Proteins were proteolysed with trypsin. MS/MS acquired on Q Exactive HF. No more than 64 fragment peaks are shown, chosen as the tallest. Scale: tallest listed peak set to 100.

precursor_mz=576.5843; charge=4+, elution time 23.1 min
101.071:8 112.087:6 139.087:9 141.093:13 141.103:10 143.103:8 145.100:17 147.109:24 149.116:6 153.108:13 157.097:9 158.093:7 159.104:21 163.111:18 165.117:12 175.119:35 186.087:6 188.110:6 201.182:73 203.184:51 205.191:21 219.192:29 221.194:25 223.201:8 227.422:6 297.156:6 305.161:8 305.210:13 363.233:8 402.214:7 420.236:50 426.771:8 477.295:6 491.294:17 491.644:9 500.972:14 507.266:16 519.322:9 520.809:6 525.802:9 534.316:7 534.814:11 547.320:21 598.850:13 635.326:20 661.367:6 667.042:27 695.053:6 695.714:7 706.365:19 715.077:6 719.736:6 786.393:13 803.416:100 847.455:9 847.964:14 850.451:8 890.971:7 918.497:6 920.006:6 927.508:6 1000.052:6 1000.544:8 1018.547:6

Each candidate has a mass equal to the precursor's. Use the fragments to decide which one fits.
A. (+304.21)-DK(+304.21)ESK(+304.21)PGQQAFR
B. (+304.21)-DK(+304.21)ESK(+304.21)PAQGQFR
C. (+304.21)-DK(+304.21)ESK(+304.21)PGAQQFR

Answer: B

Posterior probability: 0.99
Annotation:
* 101.071 = Q immonium
* 112.087 = R-NH3 immonium
* 158.093 = y1-NH3
* 175.119 = y1
* 297.156 = internal PAQ
* 305.161 = y2-NH3
* 305.210 = whole tag
* 402.214 = y7(2+)
* 420.236 = b1
* 426.771 = b2(2+)
* 491.294 = b3(2+)
* 500.972 = b5(3+)
* 507.266 = y4
* 525.802 = b4-H2O(2+)
* 534.814 = b4(2+)
* 635.326 = y5
* 706.365 = y6
* 786.393 = y7-NH3
* 803.416 = y7